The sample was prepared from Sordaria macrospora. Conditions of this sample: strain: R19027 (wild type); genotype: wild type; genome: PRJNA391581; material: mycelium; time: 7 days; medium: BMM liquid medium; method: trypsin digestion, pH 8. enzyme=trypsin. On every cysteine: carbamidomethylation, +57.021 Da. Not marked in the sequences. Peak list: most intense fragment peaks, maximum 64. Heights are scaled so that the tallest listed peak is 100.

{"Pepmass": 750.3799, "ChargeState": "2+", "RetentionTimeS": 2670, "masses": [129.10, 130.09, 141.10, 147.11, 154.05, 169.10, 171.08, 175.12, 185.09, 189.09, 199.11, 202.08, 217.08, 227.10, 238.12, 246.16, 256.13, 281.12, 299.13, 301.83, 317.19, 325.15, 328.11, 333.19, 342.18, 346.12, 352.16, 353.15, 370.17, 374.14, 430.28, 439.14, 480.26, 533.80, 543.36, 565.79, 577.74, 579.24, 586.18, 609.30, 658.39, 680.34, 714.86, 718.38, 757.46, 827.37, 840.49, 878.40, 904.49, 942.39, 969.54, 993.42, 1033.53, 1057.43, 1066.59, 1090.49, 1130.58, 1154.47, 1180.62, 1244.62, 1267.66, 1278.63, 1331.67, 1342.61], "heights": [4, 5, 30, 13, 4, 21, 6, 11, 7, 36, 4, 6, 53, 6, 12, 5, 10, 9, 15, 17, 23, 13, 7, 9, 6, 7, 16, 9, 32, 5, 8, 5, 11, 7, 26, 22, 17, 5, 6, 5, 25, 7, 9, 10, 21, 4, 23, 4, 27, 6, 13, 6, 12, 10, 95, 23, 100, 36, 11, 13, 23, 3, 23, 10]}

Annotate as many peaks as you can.
y(1) +R at 175.12 | y(2) +A at 246.16 | y(3) +A at 317.19 | y(4) +I at 430.28 | y(5) +L at 543.36 | y(6) +D at 658.39 | y(7) +V at 757.46 | y(8) +M[+15.9949] at 904.49 | y(9) +E at 1033.53 | y(10) +P at 1130.58 | y(10)++ at 565.79 | y(11) +N at 1244.62 | y(12) +S at 1331.67 | y(13)++ +P at 714.86 | b(2) +AP at 169.10 | b(3) +S at 256.13 | b(4) +N at 370.17 | y(8)-CH4SO at 840.49 | y(9)-CH4SO at 969.54 | y(10)-CH4SO at 1066.59 | y(10)-CH4SO++ at 533.80 | y(12)-CH4SO at 1267.66 | b(3)-H2O at 238.12 | b(4)-H2O at 352.16 | b(4)-NH3 at 353.15 | b(6)-NH3 at 579.24 | a(2) at 141.10 | a(4) at 342.18 | precursor-CH4SO++ at 718.38 | int. PS at 185.09 | int. PE-CO at 199.11 | int. SN at 202.08 | int. PE at 227.10 | int. PSN-H2O at 281.12 | int. PSN at 299.13 | int. PEM[+15.9949] at 374.14

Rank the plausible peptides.
APSNPEM[+15.9949]VDLIAAR, probability 0.99
Likely co-fragmented peptide: SEEPDDM[+15.9949]AEFWK [z=2] - y(1) at 147.11 | b(2) at 217.08 | y(2) at 333.19 | b(3) at 346.12 | y(3) at 480.26 | y(4) at 609.30 | y(5) at 680.34 | y(8) at 1057.43